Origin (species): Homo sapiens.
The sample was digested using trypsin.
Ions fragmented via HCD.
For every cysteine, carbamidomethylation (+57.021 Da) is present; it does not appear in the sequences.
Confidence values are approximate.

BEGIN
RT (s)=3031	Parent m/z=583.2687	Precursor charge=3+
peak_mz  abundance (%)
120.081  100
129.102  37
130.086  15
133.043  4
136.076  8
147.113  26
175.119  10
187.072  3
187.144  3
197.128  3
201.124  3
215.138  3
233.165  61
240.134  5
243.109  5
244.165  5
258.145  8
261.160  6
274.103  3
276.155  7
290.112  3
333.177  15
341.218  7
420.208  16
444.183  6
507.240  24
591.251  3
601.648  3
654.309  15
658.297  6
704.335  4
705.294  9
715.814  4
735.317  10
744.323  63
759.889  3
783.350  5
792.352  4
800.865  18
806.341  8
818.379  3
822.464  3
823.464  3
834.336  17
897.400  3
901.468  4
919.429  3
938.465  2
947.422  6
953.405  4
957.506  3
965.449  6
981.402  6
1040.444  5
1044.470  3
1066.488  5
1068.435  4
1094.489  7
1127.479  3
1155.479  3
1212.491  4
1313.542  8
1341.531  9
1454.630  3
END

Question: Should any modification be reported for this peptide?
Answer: Yes, the peptide is modified: deamidation on Q9.

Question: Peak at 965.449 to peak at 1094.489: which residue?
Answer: The gap is 129.040, which matches glutamine (Q) with deamidation, residue mass 129.043.

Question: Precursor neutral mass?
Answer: Subtract 1.00728 from the m/z and multiply the result by 3: 1746.784 Da.

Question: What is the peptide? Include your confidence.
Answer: FLGDRDFNQ[Deamidated]FSSGEK (secure, 99%)

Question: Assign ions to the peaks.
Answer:
imm. F	120.081
y1-H2O	129.102
y1-NH3	130.086
y1	147.113
GE internal	187.072
a2	233.165
y2-H2O	258.145
b2	261.160
SGE internal	274.103
y2	276.155
y3	333.177
y4	420.208
GDRD internal	444.183
y5	507.240
y6	654.309
y11(2+)	658.297
b6	704.335
y12(2+)	715.814
y13-H2O(2+)	735.317
y13(2+)	744.323
y7	783.350
y14(2+)	800.865
y8	897.400
b8	965.449
y9	1044.470
a9	1066.488
b9	1094.489
b13-H2O	1454.630